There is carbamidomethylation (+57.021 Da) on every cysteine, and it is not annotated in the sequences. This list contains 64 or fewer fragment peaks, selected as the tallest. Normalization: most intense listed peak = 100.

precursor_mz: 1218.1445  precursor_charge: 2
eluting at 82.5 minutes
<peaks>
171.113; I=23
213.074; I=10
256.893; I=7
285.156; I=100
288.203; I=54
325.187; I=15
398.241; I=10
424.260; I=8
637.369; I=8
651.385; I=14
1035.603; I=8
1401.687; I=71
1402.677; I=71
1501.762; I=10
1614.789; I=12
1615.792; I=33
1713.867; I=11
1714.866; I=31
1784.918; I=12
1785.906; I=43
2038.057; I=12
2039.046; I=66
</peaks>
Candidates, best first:
  GINLPGVAVNVPALSEKDEEDLR, 0.90
Mods: none
Calculated monoisotopic mass: 2434.2704 Da
Precursor mass error: +1.7 ppm
Bond coverage: 8 of 22
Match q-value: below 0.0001
Measured neutral mass: 2434.274 Da
Order not fixed by the main ion series: G1-I2, P5-V7, N10-V11, P12-D21, L22-R23
Matched peaks:
y2 +LR 288.203
y12 1401.687
y14 +NV 1614.789
y15 +V 1713.867
y16 +A 1784.918
y19 +PGV 2038.057
b2 +GI 171.113
b3 +N 285.156
b4 +L 398.241
b7 +PGV 651.385
internal NLP 325.187

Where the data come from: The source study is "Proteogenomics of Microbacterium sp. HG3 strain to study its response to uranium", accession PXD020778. The sample was taken from Microbacterium sp. The sample: strain: HG3. Enzyme used for proteolysis: trypsin. The data come from Q Exactive HF.